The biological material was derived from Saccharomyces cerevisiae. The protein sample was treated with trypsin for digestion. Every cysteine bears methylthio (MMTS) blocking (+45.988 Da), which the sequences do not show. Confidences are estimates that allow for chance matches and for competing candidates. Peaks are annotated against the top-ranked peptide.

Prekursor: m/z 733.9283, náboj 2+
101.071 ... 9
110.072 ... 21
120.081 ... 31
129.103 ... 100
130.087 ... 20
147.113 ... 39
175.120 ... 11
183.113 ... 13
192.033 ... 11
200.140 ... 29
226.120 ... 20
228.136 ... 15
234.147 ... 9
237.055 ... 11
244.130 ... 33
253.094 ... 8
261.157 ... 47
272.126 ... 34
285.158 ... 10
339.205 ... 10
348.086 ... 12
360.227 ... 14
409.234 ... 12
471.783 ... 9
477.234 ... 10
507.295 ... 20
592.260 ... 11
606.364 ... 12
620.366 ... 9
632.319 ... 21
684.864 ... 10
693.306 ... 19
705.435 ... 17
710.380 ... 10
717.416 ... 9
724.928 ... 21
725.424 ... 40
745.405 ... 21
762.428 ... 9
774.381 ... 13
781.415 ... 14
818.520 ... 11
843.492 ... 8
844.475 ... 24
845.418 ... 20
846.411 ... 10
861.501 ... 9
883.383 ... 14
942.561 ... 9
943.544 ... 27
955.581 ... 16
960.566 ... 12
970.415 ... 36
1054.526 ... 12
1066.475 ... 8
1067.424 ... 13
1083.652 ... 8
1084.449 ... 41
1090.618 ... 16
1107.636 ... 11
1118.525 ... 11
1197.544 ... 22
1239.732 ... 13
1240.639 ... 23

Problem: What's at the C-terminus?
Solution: K (lysine).

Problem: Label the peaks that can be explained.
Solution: 147.113 -> y1; 261.157 -> y2; 360.227 -> y3; 507.295 -> y4; 606.364 -> y5; 705.435 -> y6; 818.520 -> y7; 955.581 -> y8; 1239.732 -> y11; 620.366 -> y11 2+; 228.136 -> b2; 285.158 -> b3; 762.428 -> b7; 861.501 -> b8; 960.566 -> b9; 1107.636 -> b10; 129.103 -> y1-H2O; 130.087 -> y1-NH3; 244.130 -> y2-NH3; 632.319 -> b6-NH3; 745.405 -> b7-NH3; 843.492 -> b8-H2O; 844.475 -> b8-NH3; 942.561 -> b9-H2O; 943.544 -> b9-NH3; 471.783 -> b9-H2O 2+; 1090.618 -> b10-NH3; 101.071 -> a1; 200.140 -> a2; 724.928 -> p-H2O 2+; 725.424 -> p-NH3 2+; 110.072 -> imm(H); 120.081 -> imm(F)

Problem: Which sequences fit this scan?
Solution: QVGVQHIVVFVNK
How sure: 99%